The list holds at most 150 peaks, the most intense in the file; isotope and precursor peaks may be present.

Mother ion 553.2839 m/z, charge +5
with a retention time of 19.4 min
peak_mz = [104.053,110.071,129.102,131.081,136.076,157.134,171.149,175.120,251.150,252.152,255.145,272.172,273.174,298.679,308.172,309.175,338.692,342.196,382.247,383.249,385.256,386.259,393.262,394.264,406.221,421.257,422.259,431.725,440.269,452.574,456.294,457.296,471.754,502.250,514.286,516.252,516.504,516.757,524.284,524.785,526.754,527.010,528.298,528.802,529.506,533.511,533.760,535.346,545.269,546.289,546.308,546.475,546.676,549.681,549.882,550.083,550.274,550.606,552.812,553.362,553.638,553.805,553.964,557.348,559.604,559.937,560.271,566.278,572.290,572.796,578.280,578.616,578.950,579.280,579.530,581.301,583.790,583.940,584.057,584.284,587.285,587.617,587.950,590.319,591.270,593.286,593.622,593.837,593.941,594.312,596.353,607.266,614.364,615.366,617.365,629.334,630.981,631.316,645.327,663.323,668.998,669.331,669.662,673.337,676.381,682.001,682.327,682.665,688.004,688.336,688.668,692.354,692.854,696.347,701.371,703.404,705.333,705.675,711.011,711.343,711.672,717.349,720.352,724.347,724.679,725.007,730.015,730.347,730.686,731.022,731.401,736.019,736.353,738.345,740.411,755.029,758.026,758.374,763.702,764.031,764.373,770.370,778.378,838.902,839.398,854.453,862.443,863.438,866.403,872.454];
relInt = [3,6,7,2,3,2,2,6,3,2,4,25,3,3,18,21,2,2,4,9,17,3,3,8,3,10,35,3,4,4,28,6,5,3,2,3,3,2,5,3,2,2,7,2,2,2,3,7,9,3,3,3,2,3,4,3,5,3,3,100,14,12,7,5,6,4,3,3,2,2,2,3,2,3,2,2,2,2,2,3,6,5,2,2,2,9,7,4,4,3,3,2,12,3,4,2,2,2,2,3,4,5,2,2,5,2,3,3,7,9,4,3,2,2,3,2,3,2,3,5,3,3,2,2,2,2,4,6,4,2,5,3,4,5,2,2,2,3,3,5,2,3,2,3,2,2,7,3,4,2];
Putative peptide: LRYKDADGKNQFCHTLNGSGTALPR
Estimated confidence: almost certain
Runners-up: none in contention
Mods: none
Molecular formula: C118H188N38O37S
Calculated mass: 2761.3718 Da
Precursor error: +4.1 ppm
Source protein: Serine--tRNA ligase (serS, B2UPP6)
Taxon: Akkermansia muciniphila
Neutral mass: 2761.383 Da
Ion assignments:
ion	m/z
Imm-H	110.071
Imm-Y	136.076
y1	175.120
y2-NH3	255.145
y2	272.172
y2 isotope	273.174
y6-H2O++	298.679
b5++	338.692
y7-H2O++	342.196
y3	385.256
y3 isotope	386.259
b7++	431.725
y4	456.294
y4 isotope	457.296
b9++	524.284
b9++ isotope	524.785
parent-H2O^5	549.681
parent-NH3^5	549.882
parent-NH3^5 isotope	550.083
y5	557.348
b14+++	559.604
b14+++ isotope	559.937
b14+++ 2nd isotope	560.271
b10++	581.301
b15+++	593.286
b15+++ isotope	593.622
y6-H2O	596.353
y6	614.364
y6 isotope	615.366
b16+++	630.981
b16+++ isotope	631.316
b11++	645.327
b17+++	668.998
b17+++ isotope	669.331
b17+++ 2nd isotope	669.662
b5	676.381
b18+++	688.004
b18+++ isotope	688.336
b18+++ 2nd isotope	688.668
y20+++	696.347
b20+++	736.019
b20+++ isotope	736.353
y8-H2O	740.411
b13++	770.370
b14++	838.902
b14++ isotope	839.398
y9-H2O	854.453
b7	862.443
y9	872.454

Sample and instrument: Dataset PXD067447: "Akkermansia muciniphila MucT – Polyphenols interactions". Derived from Akkermansia muciniphila ATCC BAA-835. Experimental condition: strain: MucT (ATCC BAA-835); material: cells; medium: basal medium; treatment: vehicle control; time: 21 h. Digestion enzyme: trypsin. Which instrument and fragmentation? Orbitrap Exploris 480 and HCD.